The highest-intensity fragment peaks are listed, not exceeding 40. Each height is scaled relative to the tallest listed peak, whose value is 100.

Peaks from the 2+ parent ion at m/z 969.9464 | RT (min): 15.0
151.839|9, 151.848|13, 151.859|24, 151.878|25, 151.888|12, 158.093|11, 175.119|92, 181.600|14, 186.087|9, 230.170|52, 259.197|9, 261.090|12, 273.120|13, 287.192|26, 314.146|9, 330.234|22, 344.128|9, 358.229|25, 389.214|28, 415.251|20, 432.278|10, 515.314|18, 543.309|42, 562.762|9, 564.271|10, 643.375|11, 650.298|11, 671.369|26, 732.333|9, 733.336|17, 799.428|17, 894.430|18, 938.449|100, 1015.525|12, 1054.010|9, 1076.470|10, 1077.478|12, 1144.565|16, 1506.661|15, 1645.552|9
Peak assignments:
| m/z | ion |
|---|---|
| 175.119 | y1 |
| 389.214 | y3 |
| 287.192 | b1 |
| 358.229 | b2 |
| 415.251 | b3 |
| 543.309 | b4 |
| 671.369 | b5 |
| 799.428 | b6 |
| 158.093 | y1-NH3 |
| 273.120 | y2-NH3 |
| 732.333 | y6-CH4SO |
| 1076.470 | y9-CH4SO |
| 259.197 | a1 |
| 330.234 | a2 |
| 515.314 | a4 |
| 643.375 | a5 |
| 186.087 | internal-GQ |
| 261.090 | internal-ME |
| 314.146 | internal-GQQ |
| 230.170 | whole tag |
| 1077.478 | y9-CH4SO 13C |
Top candidate: [TMT6plex]-GAGQQQSQEM[Oxidation]MEVDR, 60%; alternatively [TMT6plex]-GAGQQQSQEMM[Oxidation]EVDR, 35%
Protein: Protein phosphatase 1 regulatory subunit 7 (Ppp1r7, Q5HZV9)
Protein positions: 6-20
Organism: Rattus norvegicus
Measured neutral mass: 1937.878 Da

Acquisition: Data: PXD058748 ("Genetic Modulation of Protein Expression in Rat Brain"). organism=Rattus norvegicus. Sample details: material: whole brain. The digest was prepared with trypsin. The mass spectrometer used was Orbitrap Fusion, with HCD as the fragmentation method.